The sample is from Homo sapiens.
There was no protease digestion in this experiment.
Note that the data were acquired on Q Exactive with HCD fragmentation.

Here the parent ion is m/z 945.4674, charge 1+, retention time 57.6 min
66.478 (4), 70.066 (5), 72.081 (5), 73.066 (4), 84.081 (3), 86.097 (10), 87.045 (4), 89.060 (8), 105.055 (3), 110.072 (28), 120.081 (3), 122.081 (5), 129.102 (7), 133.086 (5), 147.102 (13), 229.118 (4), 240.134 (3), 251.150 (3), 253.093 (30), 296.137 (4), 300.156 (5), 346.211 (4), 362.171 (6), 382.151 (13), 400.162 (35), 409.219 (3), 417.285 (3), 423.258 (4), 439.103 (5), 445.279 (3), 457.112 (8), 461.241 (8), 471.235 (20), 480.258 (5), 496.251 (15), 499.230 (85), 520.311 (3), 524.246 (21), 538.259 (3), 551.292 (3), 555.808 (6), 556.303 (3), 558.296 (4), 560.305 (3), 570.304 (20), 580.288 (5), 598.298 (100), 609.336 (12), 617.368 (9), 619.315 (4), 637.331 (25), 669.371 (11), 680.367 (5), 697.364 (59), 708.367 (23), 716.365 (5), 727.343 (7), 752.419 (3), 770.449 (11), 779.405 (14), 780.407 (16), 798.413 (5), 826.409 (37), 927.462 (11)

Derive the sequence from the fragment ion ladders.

Neutral mass 944.460 Da (precursor m/z 945.4674, 1+).

In the b series, reading runs from the N-terminus and begins at a proton (1.007):
b2 253.093: +252.086 = perhaps D + H (order unknown)
b3 400.162: +147.069 = F
b4 499.230: +99.068 = V
b5 598.298: +99.068 = V
b6 697.364: +99.066 = V
b7 826.409: +129.045 = E
From the last b ion to the whole peptide (MH+, less water): 101.05 = T

That gives <gap 252.086>FVVVET; these steps do not settle the rest.

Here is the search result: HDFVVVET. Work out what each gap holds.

The gap of 252.086 is HD, calculated 252.086.
Peptide mass: 944.460 Da (calculated).

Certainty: fairly confident, 95%
Peak labels:
b2: 253.093
b3: 400.162
b4: 499.230
b5: 598.298
b6: 697.364
b7: 826.409
b5-H2O: 580.288
a4: 471.235
a5: 570.304
a6: 669.371
a7: 798.413
prec-H2O: 927.462
int. VE: 229.118
int. FVV: 346.211
int. DFV: 362.171
int. FVVV: 445.279
int. DFVV: 461.241
imm V: 72.081
imm H: 110.072
imm F: 120.081